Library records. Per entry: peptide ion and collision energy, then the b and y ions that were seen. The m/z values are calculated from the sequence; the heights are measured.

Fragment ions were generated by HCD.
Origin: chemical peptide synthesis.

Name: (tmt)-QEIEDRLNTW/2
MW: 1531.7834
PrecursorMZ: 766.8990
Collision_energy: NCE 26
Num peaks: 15
306.145 18 y2
358.229 31 b1
487.271 36 b2
500.767 18 b6^2
557.309 7 b7^2
600.355 18 b3
614.330 24 b8^2
664.854 51 b9^2
689.373 100 y5
729.398 62 b4
804.400 53 y6
844.425 98 b5
933.442 22 y7
1046.526 43 y8
1175.569 44 y9

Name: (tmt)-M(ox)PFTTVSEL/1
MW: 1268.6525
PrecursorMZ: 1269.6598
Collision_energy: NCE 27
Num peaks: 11
348.177 2 y3
377.206 100 b1
474.258 3 b2
621.327 27 b3
649.340 3 y6
722.374 32 b4
823.422 44 b5
893.461 74 y8
922.491 80 b6
1009.523 24 b7
1138.565 42 b8

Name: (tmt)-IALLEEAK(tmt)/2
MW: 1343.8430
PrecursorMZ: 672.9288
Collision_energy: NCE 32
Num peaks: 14
343.254 91 b1
376.276 37 y1
414.291 74 b2
447.313 54 y2
527.375 71 b3
576.355 43 y3
640.460 43 b4
705.398 62 y4
769.502 41 b5
818.482 65 y5
898.545 40 b6
931.566 44 y6
969.582 18 b7
1002.603 100 y7

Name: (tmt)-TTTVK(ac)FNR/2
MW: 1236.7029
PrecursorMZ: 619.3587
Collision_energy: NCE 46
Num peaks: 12
175.119 100 y1
289.162 15 y2
331.218 39 b1
432.266 31 b2
436.230 16 y3
533.313 85 b3
606.336 13 y4
632.382 45 b4
705.404 9 y5
802.487 15 b5
806.452 7 y6
907.500 9 y7

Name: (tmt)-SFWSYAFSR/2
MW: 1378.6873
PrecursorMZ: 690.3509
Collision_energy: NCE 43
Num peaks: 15
175.119 91 y1
262.151 14 y2
317.202 64 b1
409.219 13 y3
464.271 57 b2
480.257 20 y4
643.320 19 y5
650.350 46 b3
730.352 29 y6
737.382 100 b4
900.445 48 b5
916.431 21 y7
971.482 39 b6
1063.500 16 y8
1205.583 13 b8

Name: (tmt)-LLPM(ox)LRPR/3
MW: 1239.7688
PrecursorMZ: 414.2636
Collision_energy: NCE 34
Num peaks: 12
175.119 17 y1
271.182 22 y4^2
272.172 24 y2
343.254 46 b1
428.273 2 y3
449.768 5 y7^2
456.338 100 b2
485.309 3 b6^2
533.836 3 b7^2
541.357 2 y4
700.427 2 b4
785.445 2 y6

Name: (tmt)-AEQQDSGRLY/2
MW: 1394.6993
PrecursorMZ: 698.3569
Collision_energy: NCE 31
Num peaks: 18
182.081 4 y1
295.165 8 y2
301.207 12 b1
430.250 19 b2
451.266 1 y3
508.288 4 y4
551.278 52 b8^2
558.308 12 b3
595.320 99 y5
607.820 16 b9^2
686.367 15 b4
710.347 7 y6
801.394 100 b5
838.405 5 y7
888.426 7 b6
945.448 8 b7
966.464 16 y8
1095.506 13 y9

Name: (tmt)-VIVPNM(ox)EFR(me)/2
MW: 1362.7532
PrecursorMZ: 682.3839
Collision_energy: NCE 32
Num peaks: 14
189.135 28 y1
329.239 81 b1
336.203 70 y2
412.192 2 y6^2
442.323 59 b2
465.246 4 y3
541.391 100 b3
752.487 10 b5
823.377 20 y6
899.522 2 b6
922.445 7 y7
1028.565 10 b7
1035.529 14 y8
1175.633 4 b8

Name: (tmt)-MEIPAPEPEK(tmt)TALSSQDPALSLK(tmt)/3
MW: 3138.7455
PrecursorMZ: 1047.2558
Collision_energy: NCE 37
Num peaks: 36
361.211 17 b1
376.276 30 y1
489.360 13 y2
490.253 100 b2
576.392 23 y3
603.337 65 b3
689.476 9 y4
700.390 6 b4
760.513 2 y5
771.427 17 b5
790.942 6 b10^2
841.465 5 b11^2
857.566 74 y6
876.984 11 b12^2
933.526 9 b13^2
959.075 5 y14^2
972.593 6 y7
977.042 4 b14^2
997.523 10 b7
1020.558 2 b15^2
1072.122 13 y16^2
1084.587 3 b16^2
1100.651 2 y8
1142.101 18 b17^2
1185.170 12 y18^2
1187.683 5 y9
1220.689 2 y19^2
1223.618 2 b9
1226.146 2 b19^2
1269.215 16 y20^2
1274.715 7 y10
1282.688 2 b20^2
1325.757 1 y21^2
1387.799 2 y11
1458.837 2 y12
1559.884 1 y13

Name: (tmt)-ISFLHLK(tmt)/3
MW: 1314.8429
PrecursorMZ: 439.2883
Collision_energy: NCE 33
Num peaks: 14
313.713 46 y3^2
343.254 6 b1
370.255 2 y4^2
376.276 69 y1
414.252 24 b5^2
430.286 18 b2
470.795 3 b6^2
487.305 3 y6^2
489.360 100 y2
577.355 56 b3
626.419 19 y3
690.439 67 b4
739.503 1 y4
827.498 2 b5

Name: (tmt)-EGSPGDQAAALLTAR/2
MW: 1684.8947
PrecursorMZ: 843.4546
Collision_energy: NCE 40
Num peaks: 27
175.119 81 y1
246.156 19 y2
347.204 15 y3
359.213 65 b1
416.234 49 b2
460.288 14 y4
503.266 100 b3
573.372 11 y5
592.325 1 y12^2
600.319 1 b4
644.409 12 y6
657.341 15 b5
715.446 14 y7
772.367 66 b6
786.483 15 y8
900.426 22 b7
914.542 75 y9
971.463 18 b8
1029.569 5 y10
1042.500 18 b9
1086.590 9 y11
1113.537 22 b10
1183.643 30 y12
1226.621 6 b11
1270.675 5 y13
1327.696 19 y14
1339.706 1 b12